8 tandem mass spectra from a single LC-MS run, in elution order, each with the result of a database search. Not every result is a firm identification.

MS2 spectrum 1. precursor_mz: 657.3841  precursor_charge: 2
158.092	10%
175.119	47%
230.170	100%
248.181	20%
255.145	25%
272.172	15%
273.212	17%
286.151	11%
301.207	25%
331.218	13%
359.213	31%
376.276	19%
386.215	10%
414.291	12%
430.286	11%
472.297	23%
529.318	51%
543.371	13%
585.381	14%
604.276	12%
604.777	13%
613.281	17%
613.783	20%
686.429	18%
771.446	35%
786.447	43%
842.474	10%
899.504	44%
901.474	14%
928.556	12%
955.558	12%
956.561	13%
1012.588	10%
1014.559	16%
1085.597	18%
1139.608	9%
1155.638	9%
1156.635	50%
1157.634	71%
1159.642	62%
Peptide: [+229.1629]-EIITLENPR
Estimated confidence: 99%
Next best: none in contention
Error: -1.3 ppm | Bonds covered: 7 of 8 | Species: Drosophila melanogaster | Measured neutral mass: 1312.754 Da
Fragment ions: y1-NH3 (158.09) | y1 (175.12) | cleaved tag (230.17) | y2-NH3 (255.15) | y2 (272.17) | a1 (331.22) | b1 (359.21) | y3 (386.22) | b2 (472.30) | b3 (585.38) | b4 (686.43) | y7 (842.47) | b6 (928.56) | y8 (955.56) | y8 M+1 (956.56)
Probably mixed in: [+229.1629]-ALDELQLQR, 2+, precursor 657.88. Ions: b2 (414.29) | b3 (529.32) | b5 (771.45) | y6 (786.45) | b6 (899.50) | y7 (901.47) | b7 (1012.59) | y8 (1014.56)

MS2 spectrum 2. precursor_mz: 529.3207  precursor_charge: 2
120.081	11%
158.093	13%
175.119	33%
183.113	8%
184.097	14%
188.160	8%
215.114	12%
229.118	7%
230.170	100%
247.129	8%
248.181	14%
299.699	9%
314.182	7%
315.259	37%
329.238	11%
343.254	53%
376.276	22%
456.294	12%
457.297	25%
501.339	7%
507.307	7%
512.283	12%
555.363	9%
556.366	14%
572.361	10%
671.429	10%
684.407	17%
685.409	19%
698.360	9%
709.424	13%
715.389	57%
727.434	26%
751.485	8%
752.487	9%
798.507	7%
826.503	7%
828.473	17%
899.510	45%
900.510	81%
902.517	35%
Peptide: [+229.1629]-IWPTVGR
Estimated confidence: 95%
Next best: none in contention
Error: -1.4 ppm | Bonds covered: 4 of 6 | Species: Drosophila melanogaster | Measured neutral mass: 1056.627 Da
Fragment ions: y1-NH3 (158.09) | y1 (175.12) | y2-NH3 (215.11) | cleaved tag (230.17) | y3-NH3 (314.18) | a1 (315.26) | b1 (343.25) | a2 (501.34) | y5-NH3 (512.28) | y6-NH3 (698.36) | b4-H2O (709.42) | y6 (715.39) | b4 (727.43) | a5 (798.51) | b5 (826.50)

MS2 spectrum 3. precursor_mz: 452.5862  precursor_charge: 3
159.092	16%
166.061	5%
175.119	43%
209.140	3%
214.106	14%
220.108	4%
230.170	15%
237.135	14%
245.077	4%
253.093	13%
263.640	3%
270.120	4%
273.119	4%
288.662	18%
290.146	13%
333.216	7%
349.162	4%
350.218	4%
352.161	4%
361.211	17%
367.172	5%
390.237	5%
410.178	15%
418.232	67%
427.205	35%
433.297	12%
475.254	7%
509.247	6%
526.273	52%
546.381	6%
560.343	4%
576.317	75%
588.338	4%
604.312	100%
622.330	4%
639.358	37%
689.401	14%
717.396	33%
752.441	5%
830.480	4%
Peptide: [+229.1629]-MGWIIVHDR
Estimated confidence: 99%
Next best: none in contention
Error: -1.1 ppm | Bonds covered: 8 of 8 | Species: Drosophila melanogaster | Measured neutral mass: 1354.737 Da
Fragment ions: Imm-W (159.09) | y1 (175.12) | internal VH-CO (209.14) | y3²⁺ (214.11) | cleaved tag (230.17) | internal VH (237.14) | internal HD (253.09) | y4²⁺ (263.64) | y2-NH3 (273.12) | y2 (290.15) | a1 (333.22) | internal IVH (350.22) | internal VHD (352.16) | b1 (361.21) | a2 (390.24) | y3-NH3 (410.18) | b2 (418.23) | y3 (427.21) | y4-NH3 (509.25) | y4 (526.27) | a3 (576.32) | b3 (604.31) | y5-NH3 (622.33) | y5 (639.36) | a4 (689.40) | b4 (717.40) | y6 (752.44) | b5 (830.48)

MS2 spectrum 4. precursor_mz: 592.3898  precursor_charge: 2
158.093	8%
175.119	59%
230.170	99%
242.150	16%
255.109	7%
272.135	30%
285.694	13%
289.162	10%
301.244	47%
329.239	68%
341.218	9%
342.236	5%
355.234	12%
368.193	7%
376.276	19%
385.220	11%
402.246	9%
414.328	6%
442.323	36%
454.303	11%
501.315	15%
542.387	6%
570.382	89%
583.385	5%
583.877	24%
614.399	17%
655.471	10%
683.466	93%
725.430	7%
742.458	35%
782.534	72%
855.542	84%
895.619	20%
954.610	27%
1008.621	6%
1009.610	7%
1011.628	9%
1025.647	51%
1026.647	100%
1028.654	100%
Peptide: [+229.1629]-VIQIVINR
Estimated confidence: 99%
Next best: none in contention
Error: -0.1 ppm | Bonds covered: 7 of 7 | Measured neutral mass: 1182.765 Da
Fragment ions: y1-NH3 (158.09) | y1 (175.12) | cleaved tag (230.17) | internal IQ (242.15) | y2-NH3 (272.14) | y2 (289.16) | a1 (301.24) | b1 (329.24) | internal QIV (341.22) | internal IQI (355.23) | y3-NH3 (385.22) | y3 (402.25) | a2 (414.33) | b2 (442.32) | internal IQIV (454.30) | y4 (501.32) | a3 (542.39) | b3 (570.38) | precursor-H2O²⁺ (583.39) | precursor-NH3²⁺ (583.88) | y5 (614.40) | a4 (655.47) | b4 (683.47) | y6-NH3 (725.43) | y6 (742.46) | b5 (782.53) | y7 (855.54) | b6 (895.62)

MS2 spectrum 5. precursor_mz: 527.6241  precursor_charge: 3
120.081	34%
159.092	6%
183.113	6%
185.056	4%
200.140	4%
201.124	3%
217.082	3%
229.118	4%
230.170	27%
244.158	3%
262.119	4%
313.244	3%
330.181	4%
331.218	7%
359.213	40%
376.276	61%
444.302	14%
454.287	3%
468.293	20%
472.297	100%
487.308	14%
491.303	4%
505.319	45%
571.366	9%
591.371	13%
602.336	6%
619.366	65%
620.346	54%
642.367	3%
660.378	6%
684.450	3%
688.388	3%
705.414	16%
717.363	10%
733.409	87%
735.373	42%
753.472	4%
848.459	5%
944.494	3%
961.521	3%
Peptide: [+229.1629]-ELFNLDDEK[+229.1629]
Estimated confidence: 99%
Next best: none in contention
Error: +0.3 ppm | Bonds covered: 8 of 8 | Species: Drosophila melanogaster | Measured neutral mass: 1579.850 Da
Fragment ions: Imm-F (120.08) | internal LD-CO (201.12) | internal LD (229.12) | cleaved tag (230.17) | y2-H2O²⁺ (244.16) | internal FN (262.12) | a1 (331.22) | b1 (359.21) | y1 (376.28) | a2 (444.30) | b2-H2O (454.29) | b2 (472.30) | y2-H2O (487.31) | y2 (505.32) | a3 (591.37) | y3-H2O (602.34) | b3 (619.37) | y3 (620.35) | a4 (705.41) | y4-H2O (717.36) | b4 (733.41) | y4 (735.37) | y5 (848.46) | b6-NH3 (944.49) | b6 (961.52)

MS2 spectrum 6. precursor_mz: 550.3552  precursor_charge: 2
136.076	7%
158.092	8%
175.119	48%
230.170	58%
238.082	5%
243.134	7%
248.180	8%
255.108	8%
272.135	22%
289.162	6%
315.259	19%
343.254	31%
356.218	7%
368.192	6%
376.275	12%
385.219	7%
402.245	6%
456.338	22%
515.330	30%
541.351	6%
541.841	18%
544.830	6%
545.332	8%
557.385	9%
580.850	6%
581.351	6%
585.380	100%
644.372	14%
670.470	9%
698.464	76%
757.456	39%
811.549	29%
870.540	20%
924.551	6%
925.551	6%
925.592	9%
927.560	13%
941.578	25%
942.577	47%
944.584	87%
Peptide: [+229.1629]-LLEILNR
Estimated confidence: 50%
Next best: [+229.1629]-LLELLNR (prob. 50%)
Leucine and isoleucine cannot be told apart here.
Measured neutral mass: 1098.696 Da
Fragment ions, taking the likeliest candidate: y1-NH3 (158.09) | y1 (175.12) | cleaved tag (230.17) | internal LE (243.13) | y2-NH3 (272.14) | y2 (289.16) | a1 (315.26) | b1 (343.25) | internal LEI (356.22) | y3-NH3 (385.22) | y3 (402.25) | b2 (456.34) | y4 (515.33) | precursor-H2O²⁺ (541.35) | precursor-NH3²⁺ (541.84) | a3 (557.39) | b3 (585.38) | y5 (644.37) | a4 (670.47) | b4 (698.46) | y6 (757.46) | b5 (811.55) | b6 (925.59)

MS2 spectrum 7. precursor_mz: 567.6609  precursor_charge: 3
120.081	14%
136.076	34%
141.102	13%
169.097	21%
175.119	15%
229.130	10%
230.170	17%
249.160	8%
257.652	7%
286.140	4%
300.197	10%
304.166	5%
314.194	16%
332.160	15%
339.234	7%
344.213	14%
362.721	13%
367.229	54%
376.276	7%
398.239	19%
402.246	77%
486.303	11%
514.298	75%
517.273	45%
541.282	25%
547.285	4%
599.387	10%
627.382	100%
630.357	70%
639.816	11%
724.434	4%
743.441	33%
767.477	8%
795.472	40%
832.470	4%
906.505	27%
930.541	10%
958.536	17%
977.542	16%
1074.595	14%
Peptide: [+229.1629]-HFLPAYILDGVAR
Estimated confidence: 99%
Next best: none in contention
Error: -0.2 ppm | Bonds covered: 10 of 12 | Species: Drosophila melanogaster | Measured neutral mass: 1699.961 Da
Fragment ions: Imm-F (120.08) | Imm-Y (136.08) | internal PA-CO (141.10) | internal PA (169.10) | y1 (175.12) | y2-NH3 (229.13) | cleaved tag (230.17) | b2²⁺ (257.65) | internal LDG (286.14) | b3²⁺ (314.19) | internal PAY (332.16) | a1 (339.23) | b4²⁺ (362.72) | b1 (367.23) | b5²⁺ (398.24) | y4 (402.25) | a2 (486.30) | b2 (514.30) | y5 (517.27) | a3 (599.39) | b3 (627.38) | y6 (630.36) | b4 (724.43) | y7 (743.44) | a5 (767.48) | b5 (795.47) | y8 (906.51) | a6 (930.54) | b6 (958.54) | y9 (977.54) | y10 (1074.60)

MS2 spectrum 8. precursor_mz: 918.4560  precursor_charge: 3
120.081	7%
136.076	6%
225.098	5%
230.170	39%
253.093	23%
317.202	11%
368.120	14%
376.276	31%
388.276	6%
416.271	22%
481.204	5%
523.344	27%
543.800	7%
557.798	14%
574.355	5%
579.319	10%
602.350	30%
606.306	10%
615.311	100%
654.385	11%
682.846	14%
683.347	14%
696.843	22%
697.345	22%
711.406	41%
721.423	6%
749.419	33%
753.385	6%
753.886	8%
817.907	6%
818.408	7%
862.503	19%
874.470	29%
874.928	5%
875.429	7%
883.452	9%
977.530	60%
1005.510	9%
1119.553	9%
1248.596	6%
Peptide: [+229.1629]-SVWFLDHDYLENMYGMFK[+229.1629]
Estimated confidence: 99%
Next best: none in contention
Error: +1.0 ppm | Bonds covered: 17 of 17 | Species: Drosophila melanogaster | Measured neutral mass: 2752.346 Da
Fragment ions: Imm-F (120.08) | Imm-Y (136.08) | internal DH-CO (225.10) | cleaved tag (230.17) | internal DH (253.09) | b1 (317.20) | internal DHD (368.12) | y1 (376.28) | a2 (388.28) | b2 (416.27) | internal LDHD (481.20) | y2 (523.34) | b7²⁺ (557.80) | a3 (574.36) | b3 (602.35) | b8-H2O²⁺ (606.31) | b8²⁺ (615.31) | y3 (654.39) | b9²⁺ (696.84) | b9²⁺ M+1 (697.35) | y4 (711.41) | a4 (721.42) | b4 (749.42) | b10²⁺ (753.39) | b10²⁺ M+1 (753.89) | b11²⁺ (817.91) | b11²⁺ M+1 (818.41) | b5 (862.50) | y5 (874.47) | b12²⁺ (874.93) | b12²⁺ M+1 (875.43) | b6 (977.53) | y6 (1005.51) | y7 (1119.55) | y8 (1248.60)

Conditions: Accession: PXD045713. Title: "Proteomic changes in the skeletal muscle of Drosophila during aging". Organism of origin: Drosophila melanogaster. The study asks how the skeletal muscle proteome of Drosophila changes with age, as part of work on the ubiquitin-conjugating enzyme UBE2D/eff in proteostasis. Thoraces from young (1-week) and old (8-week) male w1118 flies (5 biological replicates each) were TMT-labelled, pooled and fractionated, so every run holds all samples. Thoraces (50 per sample) homogenised in 8 M urea, LysC/trypsin digestion, TMT 10-plex labelling, pooled, basic pH reverse-phase fractionation, acidic pH C18 nanoLC-MS/MS on Orbitrap Fusion, data-dependent HCD. Sample details: run type: fraction series; strain: w1118; material: thorax (skeletal muscle), male; mixed conditions: age 1 week and 8 weeks; fraction: 13. The peptides come from proteins digested with trypsin. Acquisition: HCD on Orbitrap Fusion.